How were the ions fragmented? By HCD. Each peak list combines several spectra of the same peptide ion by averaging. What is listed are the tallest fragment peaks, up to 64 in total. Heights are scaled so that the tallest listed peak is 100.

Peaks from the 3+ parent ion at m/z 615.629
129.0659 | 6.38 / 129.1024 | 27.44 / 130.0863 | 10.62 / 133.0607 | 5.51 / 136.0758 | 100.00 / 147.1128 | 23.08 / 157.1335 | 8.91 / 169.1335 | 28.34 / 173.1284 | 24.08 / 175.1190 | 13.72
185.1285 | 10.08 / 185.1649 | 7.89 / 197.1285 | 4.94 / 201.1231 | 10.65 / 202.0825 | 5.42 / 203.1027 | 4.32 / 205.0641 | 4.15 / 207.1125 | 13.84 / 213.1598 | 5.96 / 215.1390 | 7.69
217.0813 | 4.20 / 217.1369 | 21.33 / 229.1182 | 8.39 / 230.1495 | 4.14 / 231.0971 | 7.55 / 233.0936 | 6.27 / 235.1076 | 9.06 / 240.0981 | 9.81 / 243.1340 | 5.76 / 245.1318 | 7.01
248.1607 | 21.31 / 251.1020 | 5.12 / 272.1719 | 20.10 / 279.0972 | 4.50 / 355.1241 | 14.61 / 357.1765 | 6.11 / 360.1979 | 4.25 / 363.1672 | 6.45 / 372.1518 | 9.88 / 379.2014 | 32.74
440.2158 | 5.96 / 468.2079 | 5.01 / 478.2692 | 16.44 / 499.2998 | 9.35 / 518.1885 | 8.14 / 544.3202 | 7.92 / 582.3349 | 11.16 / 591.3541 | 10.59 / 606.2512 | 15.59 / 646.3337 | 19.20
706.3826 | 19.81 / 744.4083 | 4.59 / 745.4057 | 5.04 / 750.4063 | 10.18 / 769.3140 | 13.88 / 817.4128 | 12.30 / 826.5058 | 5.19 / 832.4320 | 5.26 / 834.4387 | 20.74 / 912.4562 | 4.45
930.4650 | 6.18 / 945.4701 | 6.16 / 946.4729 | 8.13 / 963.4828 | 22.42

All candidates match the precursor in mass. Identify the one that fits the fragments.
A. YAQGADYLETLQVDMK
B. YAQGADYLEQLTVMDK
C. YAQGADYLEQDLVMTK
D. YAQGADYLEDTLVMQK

Answer C: YAQGADYLEQDLVMTK.

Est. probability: 0.99
Peak assignments: 147.1128: y_1, 248.1607: y_2, 379.2014: y_3, 478.2692: y_4, 591.3541: y_5, 706.3826: y_6, 834.4387: y_7, 963.4828: y_8, 235.1076: b_2, 363.1672: b_3, 606.2512: b_6, 769.3140: b_7, 129.1024: y_1-18, 130.0863: y_1-17, 230.1495: y_2-18, 817.4128: y_7-17, 945.4701: y_8-18, 207.1125: a_2, 129.0659: GA internal, 185.1649: LV-28 internal, 201.1231: DL-28 internal, 213.1598: LV internal, 215.1390: LE-28 internal, 229.1182: DL internal, 233.0936: MT internal, 243.1340: LE internal, 251.1020: DY-28 internal, 279.0972: DY internal, 357.1765: QDL internal, 372.1518: QGAD internal, 136.0758: Y immonium